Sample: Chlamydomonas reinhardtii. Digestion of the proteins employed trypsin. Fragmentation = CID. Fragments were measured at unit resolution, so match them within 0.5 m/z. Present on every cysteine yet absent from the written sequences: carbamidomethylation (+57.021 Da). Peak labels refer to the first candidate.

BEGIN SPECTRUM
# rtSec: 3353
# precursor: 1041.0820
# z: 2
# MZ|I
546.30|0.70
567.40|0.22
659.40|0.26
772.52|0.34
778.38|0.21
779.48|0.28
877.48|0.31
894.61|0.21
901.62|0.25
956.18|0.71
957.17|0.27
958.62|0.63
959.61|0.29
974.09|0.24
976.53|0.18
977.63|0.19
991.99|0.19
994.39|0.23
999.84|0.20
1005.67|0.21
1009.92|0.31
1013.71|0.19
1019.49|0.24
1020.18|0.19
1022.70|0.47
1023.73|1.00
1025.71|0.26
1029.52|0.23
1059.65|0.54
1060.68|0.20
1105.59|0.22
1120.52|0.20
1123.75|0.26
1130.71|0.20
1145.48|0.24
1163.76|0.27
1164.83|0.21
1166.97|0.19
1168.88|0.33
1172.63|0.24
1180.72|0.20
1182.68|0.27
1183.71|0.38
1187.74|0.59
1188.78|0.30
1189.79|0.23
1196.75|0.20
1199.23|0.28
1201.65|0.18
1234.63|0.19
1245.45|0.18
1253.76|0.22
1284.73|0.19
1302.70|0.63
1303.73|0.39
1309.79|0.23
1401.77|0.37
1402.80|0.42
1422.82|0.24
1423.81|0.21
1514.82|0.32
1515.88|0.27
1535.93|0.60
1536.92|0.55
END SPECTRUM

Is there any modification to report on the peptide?
No, there is none to report.

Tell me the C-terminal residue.
R, that is, arginine.

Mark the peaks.
y5 = 546.30, y6 +I = 659.40, y7 +L = 772.52, y8 +E = 901.62, y9 +G = 958.62, y10 +T = 1059.65, y11 +A = 1130.71, y12 +G = 1187.74, y13 +D = 1302.70, y14 +V = 1401.77, y15 +I = 1514.82, y19^2+ = 956.18, b6 = 567.40, b8 +IV = 779.48, b9 +D = 894.61, b11 +GA = 1022.70, b12 +T = 1123.75, b13 +G = 1180.72, b14 +E = 1309.79, b15 +L = 1422.82, b16 +I = 1535.93, y13-18 = 1284.73, b12-18 = 1105.59, y9 isotope = 959.61, y10 isotope = 1060.68, y12 isotope = 1188.78, y13 isotope = 1303.73, b15 isotope = 1423.81, y15 isotope = 1515.88, b16 isotope = 1536.92

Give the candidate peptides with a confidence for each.
* GIPSLVIVDGATGELITVNGR (0.99)

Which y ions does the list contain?
y5, y6, y7, y8, y9, y10, y11, y12, y13, y14, y15 and y19.

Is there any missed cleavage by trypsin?
Missed cleavages: none.